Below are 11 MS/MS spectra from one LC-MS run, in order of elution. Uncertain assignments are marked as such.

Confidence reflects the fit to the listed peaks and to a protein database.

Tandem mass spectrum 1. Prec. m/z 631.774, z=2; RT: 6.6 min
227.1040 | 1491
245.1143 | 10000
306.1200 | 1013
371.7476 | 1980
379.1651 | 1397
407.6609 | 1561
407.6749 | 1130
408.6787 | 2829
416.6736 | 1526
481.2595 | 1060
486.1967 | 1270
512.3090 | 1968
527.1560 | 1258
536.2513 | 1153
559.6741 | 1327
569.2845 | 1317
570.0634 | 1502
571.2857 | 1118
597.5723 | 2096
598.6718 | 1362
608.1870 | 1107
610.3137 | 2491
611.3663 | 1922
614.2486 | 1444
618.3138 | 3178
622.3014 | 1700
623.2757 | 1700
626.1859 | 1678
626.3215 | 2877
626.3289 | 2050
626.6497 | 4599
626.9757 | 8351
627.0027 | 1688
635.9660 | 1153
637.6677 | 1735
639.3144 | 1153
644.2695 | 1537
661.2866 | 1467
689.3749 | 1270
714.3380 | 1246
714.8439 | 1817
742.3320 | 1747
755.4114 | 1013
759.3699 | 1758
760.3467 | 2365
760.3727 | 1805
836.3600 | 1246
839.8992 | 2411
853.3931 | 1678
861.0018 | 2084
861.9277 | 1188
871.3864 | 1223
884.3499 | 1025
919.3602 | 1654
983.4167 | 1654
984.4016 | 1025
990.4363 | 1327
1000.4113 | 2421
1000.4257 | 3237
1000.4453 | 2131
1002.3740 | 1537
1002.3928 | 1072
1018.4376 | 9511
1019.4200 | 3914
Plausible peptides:
  EEKESNDSVPE: 50%
  none of these: 50%
Peak assignments: 245.1143 is y2 | 1018.4376 is b9 | 1000.4257 is b9-H2O | 919.3602 is b8 | 407.6609 is b7-H2O++ | 416.6736 is b7++ | 227.1040 is y2-H2O | 990.4363 is a9

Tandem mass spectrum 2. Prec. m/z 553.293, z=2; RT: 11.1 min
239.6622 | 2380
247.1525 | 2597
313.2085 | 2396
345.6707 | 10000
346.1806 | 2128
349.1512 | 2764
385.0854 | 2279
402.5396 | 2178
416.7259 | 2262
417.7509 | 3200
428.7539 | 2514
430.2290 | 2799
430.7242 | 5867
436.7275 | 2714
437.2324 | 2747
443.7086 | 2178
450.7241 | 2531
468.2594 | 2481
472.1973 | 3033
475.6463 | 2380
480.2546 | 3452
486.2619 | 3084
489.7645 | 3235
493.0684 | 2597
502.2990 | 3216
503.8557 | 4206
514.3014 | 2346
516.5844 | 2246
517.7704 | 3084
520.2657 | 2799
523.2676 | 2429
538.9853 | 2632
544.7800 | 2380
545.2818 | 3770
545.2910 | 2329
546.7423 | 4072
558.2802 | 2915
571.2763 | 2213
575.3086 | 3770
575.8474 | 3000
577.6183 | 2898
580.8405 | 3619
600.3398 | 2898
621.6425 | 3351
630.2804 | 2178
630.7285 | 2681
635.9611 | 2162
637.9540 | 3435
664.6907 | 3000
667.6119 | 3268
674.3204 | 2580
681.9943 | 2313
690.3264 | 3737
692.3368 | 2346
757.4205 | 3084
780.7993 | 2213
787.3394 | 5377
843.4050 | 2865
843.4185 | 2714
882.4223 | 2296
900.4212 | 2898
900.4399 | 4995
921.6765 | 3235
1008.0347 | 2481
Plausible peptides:
  RRFDDAVVQ: 40%
  none of these: 60%
Peak assignments: 345.6707 is b5++ | 430.7242 is b7++ | 575.3086 is b4 | 690.3264 is b5 | 480.2546 is b8++ | 558.2802 is b4-NH3 | 843.4050 is b7-NH3 | 313.2085 is b2 | 544.7800 is parent-NH3++

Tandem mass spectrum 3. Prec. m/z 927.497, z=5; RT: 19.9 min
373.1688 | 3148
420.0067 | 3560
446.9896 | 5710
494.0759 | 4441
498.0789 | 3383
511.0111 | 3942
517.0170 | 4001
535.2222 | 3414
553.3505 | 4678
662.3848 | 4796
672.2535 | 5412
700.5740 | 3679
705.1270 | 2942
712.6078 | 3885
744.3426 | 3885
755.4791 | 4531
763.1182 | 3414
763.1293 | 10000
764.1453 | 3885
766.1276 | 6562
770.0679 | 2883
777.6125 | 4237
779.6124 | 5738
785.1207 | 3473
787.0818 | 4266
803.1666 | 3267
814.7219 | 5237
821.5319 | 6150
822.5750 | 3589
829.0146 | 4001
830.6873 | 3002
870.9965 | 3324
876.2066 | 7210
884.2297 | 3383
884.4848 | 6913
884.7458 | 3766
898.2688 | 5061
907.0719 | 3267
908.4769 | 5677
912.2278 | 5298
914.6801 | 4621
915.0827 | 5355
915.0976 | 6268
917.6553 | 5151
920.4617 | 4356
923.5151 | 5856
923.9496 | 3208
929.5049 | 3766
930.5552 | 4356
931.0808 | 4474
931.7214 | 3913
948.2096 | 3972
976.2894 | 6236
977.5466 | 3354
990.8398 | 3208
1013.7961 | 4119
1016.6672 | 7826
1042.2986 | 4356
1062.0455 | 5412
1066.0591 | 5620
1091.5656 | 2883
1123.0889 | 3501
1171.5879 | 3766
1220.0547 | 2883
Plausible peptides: none found

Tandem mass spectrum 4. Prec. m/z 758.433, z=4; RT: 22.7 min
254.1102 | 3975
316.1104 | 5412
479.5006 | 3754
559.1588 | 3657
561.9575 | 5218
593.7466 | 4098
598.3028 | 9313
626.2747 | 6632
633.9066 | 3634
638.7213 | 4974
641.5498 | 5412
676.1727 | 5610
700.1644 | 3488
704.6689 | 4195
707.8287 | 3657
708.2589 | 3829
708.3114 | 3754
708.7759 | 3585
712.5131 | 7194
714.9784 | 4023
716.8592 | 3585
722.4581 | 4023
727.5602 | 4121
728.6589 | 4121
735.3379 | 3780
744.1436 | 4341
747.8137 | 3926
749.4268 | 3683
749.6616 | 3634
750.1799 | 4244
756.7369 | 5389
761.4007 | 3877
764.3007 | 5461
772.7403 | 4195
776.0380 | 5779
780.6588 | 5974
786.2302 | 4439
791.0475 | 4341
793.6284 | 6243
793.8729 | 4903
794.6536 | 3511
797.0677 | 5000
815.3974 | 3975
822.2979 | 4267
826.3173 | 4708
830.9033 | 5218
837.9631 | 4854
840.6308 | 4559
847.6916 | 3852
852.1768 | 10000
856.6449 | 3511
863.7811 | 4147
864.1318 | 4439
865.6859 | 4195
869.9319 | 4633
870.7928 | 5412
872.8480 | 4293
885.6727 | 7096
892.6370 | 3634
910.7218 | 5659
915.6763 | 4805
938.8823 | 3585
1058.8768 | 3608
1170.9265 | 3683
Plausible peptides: no reliable match

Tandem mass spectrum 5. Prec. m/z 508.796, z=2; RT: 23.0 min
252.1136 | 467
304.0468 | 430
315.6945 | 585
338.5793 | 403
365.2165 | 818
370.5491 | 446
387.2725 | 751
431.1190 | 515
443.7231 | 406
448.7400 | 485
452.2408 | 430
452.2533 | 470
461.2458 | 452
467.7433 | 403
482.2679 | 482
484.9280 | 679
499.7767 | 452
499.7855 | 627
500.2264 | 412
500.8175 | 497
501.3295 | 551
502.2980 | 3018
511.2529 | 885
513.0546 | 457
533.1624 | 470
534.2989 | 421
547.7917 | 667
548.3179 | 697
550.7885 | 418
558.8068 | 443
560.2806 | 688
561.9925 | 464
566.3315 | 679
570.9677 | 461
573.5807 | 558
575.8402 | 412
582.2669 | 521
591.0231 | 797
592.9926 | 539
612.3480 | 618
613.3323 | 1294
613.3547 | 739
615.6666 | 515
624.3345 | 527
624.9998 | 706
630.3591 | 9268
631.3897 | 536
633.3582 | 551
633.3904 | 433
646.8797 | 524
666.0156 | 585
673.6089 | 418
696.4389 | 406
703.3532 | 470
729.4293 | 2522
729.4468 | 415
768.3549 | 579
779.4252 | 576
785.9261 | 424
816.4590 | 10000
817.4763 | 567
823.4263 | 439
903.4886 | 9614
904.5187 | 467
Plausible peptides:
  LSSVQDVLR: 98%
Order taken from the database: V7-R9
Peak assignments: 816.4590 is y7 | 903.4886 is y8 | 630.3591 is y5 | 502.2980 is y4 | 729.4293 is y6 | 613.3323 is y5-NH3 | 365.2165 is y6++ | 387.2725 is y3 | 499.7855 is parent-H2O++ | 612.3480 is y5-H2O | 452.2533 is y8++

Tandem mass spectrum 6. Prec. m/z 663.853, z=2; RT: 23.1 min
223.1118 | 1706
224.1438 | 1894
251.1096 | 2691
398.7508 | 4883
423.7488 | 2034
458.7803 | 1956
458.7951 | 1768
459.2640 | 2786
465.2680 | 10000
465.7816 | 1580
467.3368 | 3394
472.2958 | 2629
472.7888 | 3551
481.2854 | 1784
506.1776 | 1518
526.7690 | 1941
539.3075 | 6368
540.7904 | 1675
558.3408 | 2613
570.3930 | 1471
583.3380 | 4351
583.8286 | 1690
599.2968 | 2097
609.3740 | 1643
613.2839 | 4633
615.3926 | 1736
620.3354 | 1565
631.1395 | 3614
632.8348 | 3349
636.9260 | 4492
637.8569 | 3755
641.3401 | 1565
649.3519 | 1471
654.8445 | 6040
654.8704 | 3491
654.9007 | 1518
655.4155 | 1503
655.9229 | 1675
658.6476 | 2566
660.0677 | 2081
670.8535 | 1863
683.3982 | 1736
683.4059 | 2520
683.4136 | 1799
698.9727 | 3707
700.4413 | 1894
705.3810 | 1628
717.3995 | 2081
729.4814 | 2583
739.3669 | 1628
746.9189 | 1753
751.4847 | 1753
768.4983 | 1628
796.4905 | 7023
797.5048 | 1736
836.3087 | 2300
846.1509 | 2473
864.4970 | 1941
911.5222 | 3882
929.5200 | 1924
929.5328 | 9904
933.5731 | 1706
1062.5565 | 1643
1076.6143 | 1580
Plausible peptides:
  SYFPKKISELD: 80%
  none of these: 20%
Peak assignments: 465.2680 is y8++ | 929.5328 is y8 | 654.8445 is parent-H2O++ | 911.5222 is y8-H2O | 467.3368 is internal PKKI | 683.4059 is internal PKKISE | 423.7488 is b7-H2O++ | 864.4970 is b7 | 223.1118 is a2 | 540.7904 is b9++ | 1062.5565 is b9-H2O | 620.3354 is y10++

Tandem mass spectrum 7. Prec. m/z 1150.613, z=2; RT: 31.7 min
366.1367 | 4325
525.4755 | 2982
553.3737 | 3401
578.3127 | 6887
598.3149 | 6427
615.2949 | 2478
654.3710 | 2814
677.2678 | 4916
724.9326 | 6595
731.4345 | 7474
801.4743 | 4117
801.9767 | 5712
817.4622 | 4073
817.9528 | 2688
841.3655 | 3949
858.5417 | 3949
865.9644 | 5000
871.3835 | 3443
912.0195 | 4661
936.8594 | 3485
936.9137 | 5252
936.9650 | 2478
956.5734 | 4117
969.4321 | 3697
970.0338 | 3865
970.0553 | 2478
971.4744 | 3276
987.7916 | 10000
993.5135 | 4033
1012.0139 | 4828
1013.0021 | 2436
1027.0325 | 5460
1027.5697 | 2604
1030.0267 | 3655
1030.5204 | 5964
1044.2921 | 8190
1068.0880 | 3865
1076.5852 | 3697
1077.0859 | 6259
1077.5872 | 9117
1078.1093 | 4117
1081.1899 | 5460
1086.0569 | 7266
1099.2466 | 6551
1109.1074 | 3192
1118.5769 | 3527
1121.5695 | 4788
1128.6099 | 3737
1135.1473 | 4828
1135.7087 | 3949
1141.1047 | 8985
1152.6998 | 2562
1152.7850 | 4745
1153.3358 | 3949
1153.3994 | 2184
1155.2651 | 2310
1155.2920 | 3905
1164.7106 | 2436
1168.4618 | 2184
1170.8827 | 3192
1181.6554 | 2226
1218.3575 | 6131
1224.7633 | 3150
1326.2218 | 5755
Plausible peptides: unidentified

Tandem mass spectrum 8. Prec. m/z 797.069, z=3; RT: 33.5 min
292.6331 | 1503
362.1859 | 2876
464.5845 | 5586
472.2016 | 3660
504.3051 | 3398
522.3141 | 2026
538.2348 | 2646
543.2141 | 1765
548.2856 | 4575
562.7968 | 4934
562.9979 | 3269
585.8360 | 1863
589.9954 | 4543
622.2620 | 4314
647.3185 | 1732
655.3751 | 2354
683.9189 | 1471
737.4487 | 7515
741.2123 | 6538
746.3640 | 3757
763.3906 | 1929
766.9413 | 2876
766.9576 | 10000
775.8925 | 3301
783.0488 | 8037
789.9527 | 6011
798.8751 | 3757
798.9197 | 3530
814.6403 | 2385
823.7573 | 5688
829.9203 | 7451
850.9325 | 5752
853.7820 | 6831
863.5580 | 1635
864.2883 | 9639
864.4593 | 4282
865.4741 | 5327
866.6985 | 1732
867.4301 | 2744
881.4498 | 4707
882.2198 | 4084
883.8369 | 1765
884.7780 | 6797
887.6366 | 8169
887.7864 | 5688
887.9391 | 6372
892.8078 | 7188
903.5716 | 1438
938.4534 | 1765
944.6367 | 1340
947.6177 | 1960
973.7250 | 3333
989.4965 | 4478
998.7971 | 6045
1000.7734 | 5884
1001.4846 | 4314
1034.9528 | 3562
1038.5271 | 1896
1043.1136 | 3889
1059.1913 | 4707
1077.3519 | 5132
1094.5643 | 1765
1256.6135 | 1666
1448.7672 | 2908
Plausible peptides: none found

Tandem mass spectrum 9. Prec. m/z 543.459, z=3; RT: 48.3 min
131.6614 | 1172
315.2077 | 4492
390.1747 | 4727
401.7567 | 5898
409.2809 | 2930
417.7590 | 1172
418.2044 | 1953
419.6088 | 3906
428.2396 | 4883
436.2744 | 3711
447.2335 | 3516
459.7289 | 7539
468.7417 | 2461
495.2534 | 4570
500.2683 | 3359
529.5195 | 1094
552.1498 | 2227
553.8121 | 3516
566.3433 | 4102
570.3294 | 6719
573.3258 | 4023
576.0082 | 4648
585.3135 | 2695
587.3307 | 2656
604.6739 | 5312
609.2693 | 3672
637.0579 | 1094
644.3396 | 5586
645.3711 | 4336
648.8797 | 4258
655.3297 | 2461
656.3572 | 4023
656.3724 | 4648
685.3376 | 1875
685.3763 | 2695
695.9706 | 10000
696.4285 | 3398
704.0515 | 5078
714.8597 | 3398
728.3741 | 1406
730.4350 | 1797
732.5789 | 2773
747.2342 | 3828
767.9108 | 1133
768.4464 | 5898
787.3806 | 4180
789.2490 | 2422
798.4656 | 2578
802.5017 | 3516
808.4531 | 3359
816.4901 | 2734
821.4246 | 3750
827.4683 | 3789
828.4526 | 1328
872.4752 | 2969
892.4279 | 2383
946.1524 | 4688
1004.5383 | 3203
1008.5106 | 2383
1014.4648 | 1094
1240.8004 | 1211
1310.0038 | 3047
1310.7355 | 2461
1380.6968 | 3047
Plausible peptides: unassigned

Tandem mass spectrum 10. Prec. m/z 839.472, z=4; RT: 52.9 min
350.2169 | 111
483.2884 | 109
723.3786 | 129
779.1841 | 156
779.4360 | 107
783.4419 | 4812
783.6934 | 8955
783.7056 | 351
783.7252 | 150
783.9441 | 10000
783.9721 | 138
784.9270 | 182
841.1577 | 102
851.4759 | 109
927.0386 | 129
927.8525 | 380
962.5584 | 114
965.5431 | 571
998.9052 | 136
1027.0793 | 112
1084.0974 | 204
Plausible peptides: no peptide assigned

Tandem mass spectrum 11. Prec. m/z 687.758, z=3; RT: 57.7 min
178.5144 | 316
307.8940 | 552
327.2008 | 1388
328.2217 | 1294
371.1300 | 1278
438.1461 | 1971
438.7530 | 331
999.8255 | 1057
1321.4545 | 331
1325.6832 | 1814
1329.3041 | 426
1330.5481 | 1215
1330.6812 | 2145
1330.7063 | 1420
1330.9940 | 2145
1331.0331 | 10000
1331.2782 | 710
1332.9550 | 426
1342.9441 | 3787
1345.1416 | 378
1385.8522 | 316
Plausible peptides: unassigned

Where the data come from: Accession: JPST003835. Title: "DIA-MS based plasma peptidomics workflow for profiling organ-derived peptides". Source organism: Mus musculus. Experimental condition: material: liver; extract: endogenous peptide extract. Digestion protocol: none (no protease). Data acquired on timsTOF HT.